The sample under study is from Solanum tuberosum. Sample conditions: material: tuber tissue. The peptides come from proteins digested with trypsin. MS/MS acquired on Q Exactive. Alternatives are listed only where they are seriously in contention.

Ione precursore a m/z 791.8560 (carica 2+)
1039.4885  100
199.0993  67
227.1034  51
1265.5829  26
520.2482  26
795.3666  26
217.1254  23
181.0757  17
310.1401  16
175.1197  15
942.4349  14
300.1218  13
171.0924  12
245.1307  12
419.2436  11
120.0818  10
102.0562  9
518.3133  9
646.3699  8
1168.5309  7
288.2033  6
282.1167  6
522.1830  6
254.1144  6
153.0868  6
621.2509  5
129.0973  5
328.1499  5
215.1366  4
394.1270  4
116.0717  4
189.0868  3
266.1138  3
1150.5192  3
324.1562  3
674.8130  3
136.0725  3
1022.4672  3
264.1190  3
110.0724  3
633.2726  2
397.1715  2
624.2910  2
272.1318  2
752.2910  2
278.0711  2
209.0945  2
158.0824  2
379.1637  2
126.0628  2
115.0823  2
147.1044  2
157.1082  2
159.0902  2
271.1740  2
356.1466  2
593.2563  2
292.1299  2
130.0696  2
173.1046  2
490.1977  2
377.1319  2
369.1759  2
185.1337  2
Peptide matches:
* ESTPEPFC[Methylthio]QVMLR [99%]
Molecular formula: C67H107N17O21S3; Share of listed intensity explained: 68%; Backbone bonds with an ion: 10 of 12; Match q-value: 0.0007; Order not shown by the fragments: E1-T3
Interpreted peaks:
102.0562	a1
120.0818	imm. F
157.1082	y1-H2O
175.1197	y1
189.0868	a2
227.1034	internal PE
245.1307	internal PF
271.1740	y2-NH3
288.2033	y2
300.1218	b3-H2O
310.1401	internal TPE-H2O
324.1562	internal PEP
328.1499	internal TPE
377.1319	internal C[Methylthio]QV
394.1270	internal PFC[Methylthio]
397.1715	b4-H2O
419.2436	y3
518.3133	y4
520.2482	y8^2+
522.1830	internal PFC[Methylthio]Q
621.2509	internal PFC[Methylthio]QV
624.2910	y10-H2O^2+
646.3699	y5
674.8130	y11-H2O^2+
752.2910	internal PFC[Methylthio]QVM
795.3666	y6
942.4349	y7
1022.4672	y8-NH3
1039.4885	y8
1150.5192	y9-H2O
1168.5309	y9
1265.5829	y10